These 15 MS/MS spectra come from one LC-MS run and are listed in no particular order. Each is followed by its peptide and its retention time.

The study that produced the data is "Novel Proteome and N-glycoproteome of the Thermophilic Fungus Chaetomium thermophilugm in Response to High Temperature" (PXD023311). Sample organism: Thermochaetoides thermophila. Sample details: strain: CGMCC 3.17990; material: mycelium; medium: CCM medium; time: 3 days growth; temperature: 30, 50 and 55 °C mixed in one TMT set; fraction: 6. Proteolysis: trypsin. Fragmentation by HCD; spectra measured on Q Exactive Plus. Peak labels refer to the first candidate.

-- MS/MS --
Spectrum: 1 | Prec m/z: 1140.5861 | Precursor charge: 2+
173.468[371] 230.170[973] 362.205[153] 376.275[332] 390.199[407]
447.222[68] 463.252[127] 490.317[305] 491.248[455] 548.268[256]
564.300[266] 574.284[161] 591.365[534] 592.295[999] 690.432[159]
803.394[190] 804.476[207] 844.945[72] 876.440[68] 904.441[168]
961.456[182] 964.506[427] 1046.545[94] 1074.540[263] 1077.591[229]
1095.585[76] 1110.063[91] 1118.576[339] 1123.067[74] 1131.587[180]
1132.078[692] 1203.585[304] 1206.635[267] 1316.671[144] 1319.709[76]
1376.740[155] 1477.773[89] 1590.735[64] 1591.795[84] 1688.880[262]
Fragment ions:
cleaved tag 230.170
a1 362.205
y1 376.275
b1 390.199
a2 463.252
y2 490.317
b2 491.248
a3 564.300
b3-18 574.284
y3 591.365
b3 592.295
y4 690.432
b5 803.394
y5 804.476
y13(2+) 844.945
a6 876.440
b6 904.441
b7 961.456
y6 964.506
a8 1046.545
b8 1074.540
y7 1077.591
p-18(2+) 1131.587
p-17(2+) 1132.078
b9 1203.585
y8 1206.635
b10 1316.671
y9 1319.709
y10 1376.740
y11 1477.773
b12 1590.735
y13 1688.880
Top hit: (tmt)-C(cam)TTPNTGIEIC(cam)NVTNK(tmt) (confidence 0.99)
Recorded at 20.2 min

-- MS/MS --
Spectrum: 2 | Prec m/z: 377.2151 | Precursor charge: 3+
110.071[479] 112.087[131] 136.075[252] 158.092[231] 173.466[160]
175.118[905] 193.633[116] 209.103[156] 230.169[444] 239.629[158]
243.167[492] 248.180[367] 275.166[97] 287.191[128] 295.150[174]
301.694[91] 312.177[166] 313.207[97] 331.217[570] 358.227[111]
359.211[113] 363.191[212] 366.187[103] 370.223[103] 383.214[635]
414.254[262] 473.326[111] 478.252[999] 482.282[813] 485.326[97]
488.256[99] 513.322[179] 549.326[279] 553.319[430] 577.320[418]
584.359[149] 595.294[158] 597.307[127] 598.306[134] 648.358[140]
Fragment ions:
Imm-H 110.071
Imm-R-17 112.087
y1-17 158.092
y1 175.118
internal AH 209.103
cleaved tag 230.169
y2-17 295.150
y2 312.177
b1 331.217
y3-17 366.187
y3 383.214
b2-64 414.254
b2 478.252
y4 482.282
b3-64 513.322
a3 549.326
y5 553.319
b3 577.320
b4-64 584.359
b4 648.358
Top hit: (tmt)-TM(ox)VAVAHR (confidence 0.99)
Recorded at 6.9 min

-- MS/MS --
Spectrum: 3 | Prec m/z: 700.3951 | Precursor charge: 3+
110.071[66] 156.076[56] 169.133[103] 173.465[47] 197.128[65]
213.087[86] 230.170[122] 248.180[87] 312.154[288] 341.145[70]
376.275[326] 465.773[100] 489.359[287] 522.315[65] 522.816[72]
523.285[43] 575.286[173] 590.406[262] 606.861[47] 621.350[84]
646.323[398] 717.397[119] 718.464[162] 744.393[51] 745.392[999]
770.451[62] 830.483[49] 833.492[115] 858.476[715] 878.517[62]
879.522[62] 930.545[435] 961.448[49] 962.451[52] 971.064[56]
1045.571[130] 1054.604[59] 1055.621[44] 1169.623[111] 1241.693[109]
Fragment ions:
internal PV-28 169.133
internal PV 197.128
internal DP 213.087
cleaved tag 230.170
internal PVD 312.154
internal PDQ 341.145
y1 376.275
y6(2+) 465.773
y2 489.359
y7(2+) 523.285
b3 575.286
y3 590.406
y9(2+) 621.350
b4 646.323
a5 717.397
y4 718.464
b5 745.392
a6 830.483
y5 833.492
b6 858.476
y6 930.545
y7 1045.571
b8 1054.604
b9 1169.623
y9 1241.693
Top hit: (tmt)-ETDAVIPVDPDQTLK(tmt) (confidence 0.90)
Recorded at 24.2 min

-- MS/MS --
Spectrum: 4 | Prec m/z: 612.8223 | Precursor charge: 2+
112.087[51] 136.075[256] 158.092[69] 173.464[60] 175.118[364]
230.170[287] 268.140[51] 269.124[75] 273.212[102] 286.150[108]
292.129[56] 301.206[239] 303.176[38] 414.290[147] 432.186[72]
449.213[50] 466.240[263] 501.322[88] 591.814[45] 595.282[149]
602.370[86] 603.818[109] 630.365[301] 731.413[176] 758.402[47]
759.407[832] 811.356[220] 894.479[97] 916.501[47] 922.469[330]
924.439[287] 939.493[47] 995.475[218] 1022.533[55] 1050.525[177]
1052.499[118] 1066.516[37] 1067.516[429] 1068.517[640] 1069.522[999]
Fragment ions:
Imm-R-17 112.087
Imm-Y 136.075
y1-17 158.092
y1 175.118
cleaved tag 230.170
a1 273.212
y2-17 286.150
internal YQ 292.129
b1 301.206
y2 303.176
b2 414.290
y3-17 449.213
y3 466.240
b3 501.322
y4 595.282
a4 602.370
p-18(2+) 603.818
b4 630.365
a5 731.413
b5 759.407
y6 811.356
a6 894.479
b6 922.469
y7 924.439
a7 1022.533
b7 1050.525
Top hit: (tmt)-ALSEEYQR (confidence 0.99)
Recorded at 12.5 min

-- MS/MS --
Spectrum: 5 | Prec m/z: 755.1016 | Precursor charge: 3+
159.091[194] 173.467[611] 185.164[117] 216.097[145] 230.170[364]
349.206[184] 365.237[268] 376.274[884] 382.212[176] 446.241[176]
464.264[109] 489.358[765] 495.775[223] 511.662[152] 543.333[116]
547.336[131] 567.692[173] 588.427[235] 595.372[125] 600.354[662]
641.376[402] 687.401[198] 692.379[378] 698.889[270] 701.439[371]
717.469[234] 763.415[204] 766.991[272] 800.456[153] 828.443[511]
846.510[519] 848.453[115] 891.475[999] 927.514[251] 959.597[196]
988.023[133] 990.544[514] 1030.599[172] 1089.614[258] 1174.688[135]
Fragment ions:
internal SQ 216.097
cleaved tag 230.170
y1 376.274
y2 489.358
y3 588.427
b4 692.379
y4 717.469
b5 763.415
y5 846.510
b6 891.475
y6 959.597
b7 990.544
b8 1089.614
y8 1174.688
Top hit: (tmt)-SFLDAQVVSQIEEVLK(tmt) (confidence 0.99)
Recorded at 36.7 min

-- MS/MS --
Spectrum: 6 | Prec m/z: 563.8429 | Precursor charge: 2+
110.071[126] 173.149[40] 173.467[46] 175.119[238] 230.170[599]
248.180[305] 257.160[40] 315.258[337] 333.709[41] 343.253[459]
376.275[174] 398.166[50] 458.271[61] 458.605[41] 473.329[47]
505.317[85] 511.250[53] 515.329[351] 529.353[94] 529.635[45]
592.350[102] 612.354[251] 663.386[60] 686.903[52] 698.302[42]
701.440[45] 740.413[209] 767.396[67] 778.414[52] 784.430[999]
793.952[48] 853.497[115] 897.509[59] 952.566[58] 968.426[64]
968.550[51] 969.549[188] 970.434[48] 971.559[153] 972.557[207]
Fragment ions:
y1 175.119
cleaved tag 230.170
y2-17 257.160
a1 315.258
b1 343.253
internal PGDQ 398.166
internal PGDQI 511.250
y4 515.329
b4 612.354
b5 740.413
y7-17 767.396
y7 784.430
b6 853.497
b7 952.566
Top hit: (tmt)-IPGDQIVR (confidence 0.98)
Recorded at 17.0 min

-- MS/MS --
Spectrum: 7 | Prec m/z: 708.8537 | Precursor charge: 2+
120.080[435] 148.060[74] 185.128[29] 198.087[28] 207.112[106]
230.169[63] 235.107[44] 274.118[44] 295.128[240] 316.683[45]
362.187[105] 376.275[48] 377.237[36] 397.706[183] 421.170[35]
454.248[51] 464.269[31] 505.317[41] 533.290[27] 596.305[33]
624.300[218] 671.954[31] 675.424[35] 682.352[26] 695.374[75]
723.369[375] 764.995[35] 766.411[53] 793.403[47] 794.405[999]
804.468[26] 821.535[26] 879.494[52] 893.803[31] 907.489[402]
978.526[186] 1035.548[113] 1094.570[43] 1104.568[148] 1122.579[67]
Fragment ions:
Imm-F 120.080
y1 148.060
internal AL 185.128
internal SF-28 207.112
cleaved tag 230.169
internal SF 235.107
y2 295.128
b1 377.237
y4-18 421.170
b2 464.269
a3 596.305
b3 624.300
a4 695.374
b4 723.369
a5 766.411
y8 793.403
b5 794.405
a6 879.494
b6 907.489
b7 978.526
b8 1035.548
b9-18 1104.568
b9 1122.579
Top hit: (tmt)-FSC(cam)VALAGSFE (confidence 0.99)
Recorded at 32.4 min

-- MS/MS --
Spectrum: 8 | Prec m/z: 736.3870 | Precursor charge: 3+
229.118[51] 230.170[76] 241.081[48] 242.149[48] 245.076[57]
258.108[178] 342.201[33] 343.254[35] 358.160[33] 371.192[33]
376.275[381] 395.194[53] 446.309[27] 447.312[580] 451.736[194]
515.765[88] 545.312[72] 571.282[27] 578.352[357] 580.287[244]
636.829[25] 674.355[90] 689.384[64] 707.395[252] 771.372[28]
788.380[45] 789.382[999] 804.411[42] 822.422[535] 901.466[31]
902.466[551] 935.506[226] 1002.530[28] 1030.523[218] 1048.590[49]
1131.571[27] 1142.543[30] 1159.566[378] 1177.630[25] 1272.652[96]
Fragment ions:
internal DL 229.118
cleaved tag 230.170
internal LQ 242.149
internal DE 245.076
internal QE 258.108
internal LLD 342.201
b1 343.254
internal EDL 358.160
internal LQE 371.192
y1 376.275
y2 447.312
b3 545.312
y3 578.352
b4 674.355
y4-18 689.384
y4 707.395
b5-18 771.372
b5 789.382
y5-18 804.411
y5 822.422
b6 902.466
y6 935.506
a7 1002.530
b7 1030.523
y7 1048.590
a8 1131.571
b8-17 1142.543
b8 1159.566
y8 1177.630
b9 1272.652
Top hit: (tmt)-ISDEDLQELLDEMAK(tmt) (confidence 0.99)
Recorded at 35.5 min

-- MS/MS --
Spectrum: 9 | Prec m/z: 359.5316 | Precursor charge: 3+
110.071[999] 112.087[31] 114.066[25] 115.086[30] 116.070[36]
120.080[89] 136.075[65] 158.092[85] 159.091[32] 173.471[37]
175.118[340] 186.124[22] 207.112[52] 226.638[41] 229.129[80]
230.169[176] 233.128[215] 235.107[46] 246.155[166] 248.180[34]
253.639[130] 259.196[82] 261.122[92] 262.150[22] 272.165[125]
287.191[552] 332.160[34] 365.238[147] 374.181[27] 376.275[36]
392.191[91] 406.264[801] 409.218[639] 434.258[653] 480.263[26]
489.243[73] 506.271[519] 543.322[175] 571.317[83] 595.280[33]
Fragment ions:
Imm-H 110.071
Imm-R-17 112.087
Imm-F 120.080
Imm-Y 136.075
y1-17 158.092
y1 175.118
internal YA-28 207.112
y2-17 229.129
cleaved tag 230.169
internal PY-28 233.128
internal YA 235.107
y2 246.155
y4(2+) 253.639
a1 259.196
internal PY 261.122
b1 287.191
internal PYA 332.160
y3-17 392.191
a2 406.264
y3 409.218
b2 434.258
y4-17 489.243
y4 506.271
a3 543.322
b3 571.317
Top hit: (tmt)-GFHPYAR (confidence 0.99)
Recorded at 11.1 min

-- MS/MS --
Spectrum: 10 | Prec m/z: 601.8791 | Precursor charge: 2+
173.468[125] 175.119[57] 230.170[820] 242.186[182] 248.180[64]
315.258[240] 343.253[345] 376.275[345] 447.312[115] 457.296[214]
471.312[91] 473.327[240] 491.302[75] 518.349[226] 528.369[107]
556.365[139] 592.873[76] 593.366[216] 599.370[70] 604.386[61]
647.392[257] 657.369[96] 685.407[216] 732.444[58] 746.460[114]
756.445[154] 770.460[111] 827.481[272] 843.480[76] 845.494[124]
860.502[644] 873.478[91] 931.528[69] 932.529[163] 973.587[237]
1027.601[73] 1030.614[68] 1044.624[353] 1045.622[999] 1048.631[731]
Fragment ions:
cleaved tag 230.170
a1 315.258
b1 343.253
y1 376.275
y2 447.312
b2 457.296
y3 518.349
a3 528.369
b3 556.365
p-18(2+) 592.873
p-17(2+) 593.366
y4 647.392
b4 685.407
y5 746.460
b5 756.445
b6 827.481
y6-17 843.480
y6 860.502
Top hit: (tmt)-INVEAAK(tmt) (confidence 0.99)
Recorded at 16.6 min

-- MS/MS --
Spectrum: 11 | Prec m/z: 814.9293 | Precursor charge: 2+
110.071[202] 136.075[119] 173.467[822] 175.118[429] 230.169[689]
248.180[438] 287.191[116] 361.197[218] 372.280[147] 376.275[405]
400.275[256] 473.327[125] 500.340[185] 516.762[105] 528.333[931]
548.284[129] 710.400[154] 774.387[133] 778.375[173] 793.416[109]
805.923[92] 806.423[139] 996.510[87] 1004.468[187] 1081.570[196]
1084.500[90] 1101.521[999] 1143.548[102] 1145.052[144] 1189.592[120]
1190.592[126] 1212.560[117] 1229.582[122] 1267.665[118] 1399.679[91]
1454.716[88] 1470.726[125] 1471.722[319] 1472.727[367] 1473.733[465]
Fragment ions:
y1 175.118
cleaved tag 230.169
b1 287.191
a2 372.280
b2 400.275
a3 500.340
b3 528.333
y4 548.284
y6 778.375
p-18(2+) 805.923
p-18(2+) 13C 806.423
y8 1004.468
b8 1081.570
y9-17 1084.500
y9 1101.521
y10-17 1212.560
y10 1229.582
Top hit: (tmt)-GLQPPETELMER (confidence 0.99)
Recorded at 21.6 min

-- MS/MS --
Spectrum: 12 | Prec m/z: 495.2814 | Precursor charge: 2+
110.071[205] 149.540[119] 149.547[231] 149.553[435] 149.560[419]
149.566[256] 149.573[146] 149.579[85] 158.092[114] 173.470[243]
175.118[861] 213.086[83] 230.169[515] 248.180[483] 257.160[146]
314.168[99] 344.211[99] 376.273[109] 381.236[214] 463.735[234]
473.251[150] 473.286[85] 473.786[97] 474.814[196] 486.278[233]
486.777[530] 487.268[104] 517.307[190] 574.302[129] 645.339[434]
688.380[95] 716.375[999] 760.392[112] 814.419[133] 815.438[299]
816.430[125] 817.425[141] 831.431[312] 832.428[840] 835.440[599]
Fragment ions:
y1-17 158.092
y1 175.118
cleaved tag 230.169
y2-17 257.160
b1 344.211
b2 473.251
p-18(2+) 486.278
y5 517.307
b3 574.302
b4 645.339
a5 688.380
b5 716.375
b6 815.438
Top hit: (tmt)-NETAAVR (confidence 0.98)
Recorded at 7.2 min

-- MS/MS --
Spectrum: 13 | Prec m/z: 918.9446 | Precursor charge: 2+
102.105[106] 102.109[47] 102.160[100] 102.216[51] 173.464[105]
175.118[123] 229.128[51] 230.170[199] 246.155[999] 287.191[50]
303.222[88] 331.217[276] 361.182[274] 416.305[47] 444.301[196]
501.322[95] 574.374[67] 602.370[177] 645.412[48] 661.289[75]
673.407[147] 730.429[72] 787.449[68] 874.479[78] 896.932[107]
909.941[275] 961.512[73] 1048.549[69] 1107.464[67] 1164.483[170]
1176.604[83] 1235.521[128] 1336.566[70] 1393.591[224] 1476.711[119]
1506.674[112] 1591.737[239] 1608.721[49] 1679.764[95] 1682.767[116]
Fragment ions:
y1 175.118
y2-17 229.128
cleaved tag 230.170
y2 246.155
a1 303.222
b1 331.217
y3 361.182
a2 416.305
b2 444.301
b3 501.322
a4 574.374
b4 602.370
a5 645.412
y7 661.289
b5 673.407
b6 730.429
b7 787.449
b8 874.479
p-18(2+) 909.941
b9 961.512
b10 1048.549
y12 1107.464
y13 1164.483
b11 1176.604
y14 1235.521
y15 1336.566
y16 1393.591
b15 1476.711
y17 1506.674
b16 1591.737
Top hit: (tmt)-TLGTAGGSSSQGGADDAR (confidence 0.99)
Recorded at 9.5 min

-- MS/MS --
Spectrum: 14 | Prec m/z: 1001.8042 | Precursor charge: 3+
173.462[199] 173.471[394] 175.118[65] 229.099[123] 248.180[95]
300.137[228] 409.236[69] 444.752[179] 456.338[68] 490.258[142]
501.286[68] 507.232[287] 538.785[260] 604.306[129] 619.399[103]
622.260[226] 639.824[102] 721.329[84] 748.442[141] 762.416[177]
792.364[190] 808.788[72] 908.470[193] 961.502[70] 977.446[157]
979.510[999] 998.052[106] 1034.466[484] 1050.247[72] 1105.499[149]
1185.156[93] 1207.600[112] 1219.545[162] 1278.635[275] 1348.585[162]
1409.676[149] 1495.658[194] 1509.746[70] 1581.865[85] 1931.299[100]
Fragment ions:
y1 175.118
internal PM 229.099
internal APM 300.137
b2 456.338
y4 507.232
b3 619.399
y5 622.260
y6 721.329
b4 748.442
y7 792.364
b5 908.470
b6-18 961.502
y9 977.446
b6 979.510
y10 1034.466
y11 1105.499
b8 1207.600
y12 1219.545
b9 1278.635
y13 1348.585
b10 1409.676
y14 1495.658
Top hit: (tmt)-ILYEC(cam)APMAMVFENAGGQAVDSNMR (confidence 0.99)
Recorded at 34.1 min

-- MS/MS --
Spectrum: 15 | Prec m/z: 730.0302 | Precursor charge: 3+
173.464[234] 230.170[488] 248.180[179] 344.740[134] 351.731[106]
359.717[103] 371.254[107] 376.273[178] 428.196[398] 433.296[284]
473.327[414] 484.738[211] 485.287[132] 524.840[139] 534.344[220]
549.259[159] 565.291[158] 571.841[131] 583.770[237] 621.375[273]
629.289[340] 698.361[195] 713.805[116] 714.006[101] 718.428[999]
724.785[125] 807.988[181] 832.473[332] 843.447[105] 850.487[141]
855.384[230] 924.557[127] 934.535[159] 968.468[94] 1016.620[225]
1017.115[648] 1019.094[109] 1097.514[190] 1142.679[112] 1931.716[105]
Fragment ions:
cleaved tag 230.170
y5(2+) 359.717
y1 376.273
b5(2+) 428.196
y2 433.296
b6(2+) 484.738
y3 534.344
b7(2+) 549.259
b3-64 565.291
y4 621.375
b3 629.289
y5 718.428
y6 832.473
b5 855.384
b6 968.468
b7 1097.514
Top hit: (tmt)-HM(ox)DPELEC(cam)VNPSTGK(tmt) (confidence 0.99)
Recorded at 13.9 min